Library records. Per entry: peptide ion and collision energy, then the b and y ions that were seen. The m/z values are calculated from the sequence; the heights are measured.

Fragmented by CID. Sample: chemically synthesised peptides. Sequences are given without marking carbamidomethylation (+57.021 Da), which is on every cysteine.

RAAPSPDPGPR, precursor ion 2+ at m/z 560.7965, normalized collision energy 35
175.119	1	y1
228.146	1	b2
242.137	1	b5++
271.140	1	y5++
272.172	1	y2
299.183	1	b3
319.666	1	y6++
329.193	1	y3
348.177	1	b7++
363.182	1	y7++
396.235	1	b4
426.246	98	y4
447.227	1	y9++
483.267	1	b5
541.273	1	y5
580.320	1	b6
638.326	1	y6
695.347	100	b7
725.358	1	y7
792.400	1	b8
822.410	1	y8
849.421	1	b9
893.448	1	y9
946.474	1	b10
964.485	1	y10

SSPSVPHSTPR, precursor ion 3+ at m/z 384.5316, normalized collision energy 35
175.071	16	b2
175.119	16	y1
187.113	1	y3++
272.124	1	b3
272.172	1	y2
299.159	1	y5++
346.672	1	b7++
347.685	2	y6++
359.156	4	b4
390.188	1	b8++
397.219	1	y7++
440.712	3	b9++
440.735	3	y8++
458.225	1	b5
460.251	1	y4
489.238	100	b10++
489.262	100	y9++
532.778	1	y10++
555.277	1	b6
597.310	1	y5
694.363	1	y6
793.432	1	y7
880.416	1	b9
880.464	1	y8

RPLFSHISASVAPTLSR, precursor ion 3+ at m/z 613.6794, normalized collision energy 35
175.119	5	y1
184.126	1	b3++
188.121	1	y3++
254.161	6	b2
262.151	4	y2
287.171	5	y5++
301.176	1	b5++
322.690	3	y6++
367.245	2	b3
369.706	49	b6++
372.224	7	y7++
375.235	6	y3
426.248	57	b7++
451.259	6	y9++
469.764	52	b8++
476.283	10	y4
494.775	7	y10++
505.283	43	b9++
514.314	13	b4
548.799	71	b10++
551.317	19	y11++
573.336	100	y5
598.333	44	b11++
601.346	49	b5
619.846	4	y12++
633.851	92	b12++
644.373	92	y6
663.362	5	y13++
682.378	11	b13++
736.896	8	y14++
738.405	43	b6
743.441	28	y7
789.444	16	b15++
793.438	8	y15++
830.473	43	y8
832.960	9	b16++
841.965	17	y16++
851.489	8	b7
901.510	25	y9
938.521	2	b8
988.542	55	y10
1009.558	2	b9
1096.590	1	b10
1101.626	4	y11
1195.658	1	b11
1266.695	2	b12

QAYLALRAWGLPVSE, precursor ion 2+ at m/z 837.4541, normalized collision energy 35
235.092	1	y2
334.161	1	y3
363.166	1	b3
431.214	65	y4
444.259	1	b8++
476.250	1	b4
537.298	1	b9++
544.298	7	y5
547.287	1	b5
564.314	1	y10++
565.809	1	b10++
599.833	1	y11++
601.319	14	y6
622.351	3	b11++
660.372	2	b6
670.877	5	b12++
720.411	14	b13++
737.906	1	y13++
763.928	11	b14++
773.425	1	y14++
787.398	11	y7
816.473	5	b7
858.436	4	y8
887.510	12	b8
1014.537	6	y9
1073.589	40	b9
1127.621	5	y10
1130.611	9	b10
1198.658	4	y11
1243.695	100	b11
1311.742	2	y12
1340.747	1	b12
1439.816	1	b13
1474.805	1	y13
1526.848	1	b14
1545.842	1	y14

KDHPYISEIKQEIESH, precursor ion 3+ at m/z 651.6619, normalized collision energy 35
191.098	1	b3++
243.109	19	y2
243.121	19	y4++
244.129	11	b2
321.156	1	b5++
371.672	2	y6++
372.151	7	y3
377.698	2	b6++
381.188	16	b3
421.214	1	b7++
435.719	11	y7++
478.241	4	b4
485.235	18	y4
492.261	42	y8++
542.277	6	b9++
556.783	2	y9++
600.299	10	y10++
606.325	15	b10++
614.278	15	y5
641.304	8	b5
656.841	1	y11++
670.354	7	b11++
734.875	17	b12++
738.372	9	y12++
742.337	25	y6
754.388	12	b6
786.899	100	y13++
791.417	19	b13++
841.420	3	b7
855.428	100	y14++
855.938	100	b14++
870.432	18	y7
899.455	49	b15++
912.942	58	y15++
970.463	25	b8
983.516	5	y8
1083.547	23	b9
1112.558	2	y9
1199.590	4	y10
1211.642	4	b10
1312.674	2	y11
1339.700	1	b11
1468.743	1	b12
1475.738	2	y12
1572.790	1	y13
1581.827	1	b13

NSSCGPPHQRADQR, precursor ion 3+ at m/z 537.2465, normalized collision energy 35
175.119	3	y1
202.082	13	b2
209.606	1	y3++
245.124	1	y4++
289.114	3	b3
303.178	84	y2
323.175	5	y5++
387.204	5	y6++
418.204	2	y3
419.169	3	b8++
449.145	5	b4
455.734	5	y7++
483.198	3	b9++
489.242	9	y4
504.260	16	y8++
552.786	49	y9++
561.249	5	b10++
581.297	66	y10++
596.767	8	b11++
645.343	28	y5
654.281	78	b12++
661.313	78	y11++
700.272	1	b7
704.829	100	y12++
718.310	2	b13++
748.345	13	y13++
773.401	1	y6
837.331	2	b8
965.389	2	b9
1104.566	1	y9

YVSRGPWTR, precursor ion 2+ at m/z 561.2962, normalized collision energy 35
175.119	28	y1
263.139	19	b2
276.167	9	y2
280.153	2	y4++
282.150	1	b5++
330.677	2	b6++
350.171	4	b3
386.714	8	y6++
423.716	2	b7++
430.230	15	y7++
462.246	5	y3
474.240	6	b8++
479.764	13	y8++
506.272	48	b4
559.299	1	y4
563.294	1	b5
616.320	100	y5
660.346	8	b6
772.421	1	y6
846.426	33	b7
859.453	5	y7
947.473	43	b8
958.522	1	y8

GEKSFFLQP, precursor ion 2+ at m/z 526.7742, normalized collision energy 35
187.071	3	b2
244.129	8	y2
315.166	3	b3
357.213	9	y3
402.198	1	b4
405.213	5	b7++
433.742	4	y7++
469.243	67	b8++
498.263	24	y8++
504.282	21	y4
549.267	8	b5
651.350	1	y5
696.335	7	b6
738.382	7	y6
809.419	25	b7
866.477	2	y7
937.478	100	b8

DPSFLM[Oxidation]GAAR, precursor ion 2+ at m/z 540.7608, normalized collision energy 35
175.119	4	y1
213.087	8	b2
246.156	12	y2
261.129	1	y5++
300.119	17	b3
317.671	13	y6++
374.215	41	y4
391.205	2	y7++
434.721	24	y8++
447.187	12	b4
483.247	28	y9++
521.250	59	y5
560.271	26	b5
634.334	100	y6
707.307	22	b6
764.328	3	b7
781.403	41	y7
835.365	11	b8
868.435	25	y8
906.403	7	b9
965.487	1	y9

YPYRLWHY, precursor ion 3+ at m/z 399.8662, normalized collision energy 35
160.074	1	y2++
182.081	2	y1
253.113	1	y3++
261.123	2	b2
290.648	1	b4++
309.655	1	y4++
319.140	1	y2
347.190	1	b5++
387.706	1	y5++
424.187	1	b3
440.229	1	b6++
469.238	14	y6++
505.219	1	y3
508.759	6	b7++
517.764	100	y7++
580.288	1	b4
618.303	1	y4
693.372	1	b5
774.405	1	y5
879.451	1	b6
937.468	1	y6

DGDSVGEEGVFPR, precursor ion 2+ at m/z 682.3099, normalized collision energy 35
272.172	20	y2
288.083	5	b3
375.115	6	b4
417.211	1	y7++
419.240	71	y3
474.183	13	b5
495.256	1	y9++
518.309	5	y4
531.205	3	b6
538.772	4	y10++
575.330	22	y5
596.286	2	y11++
660.247	9	b7
704.373	21	y6
789.290	10	b8
833.415	11	y7
846.311	3	b9
890.437	100	y8
945.380	43	b10
989.505	12	y9
1076.537	5	y10
1092.448	18	b11
1189.501	1	b12
1191.564	1	y11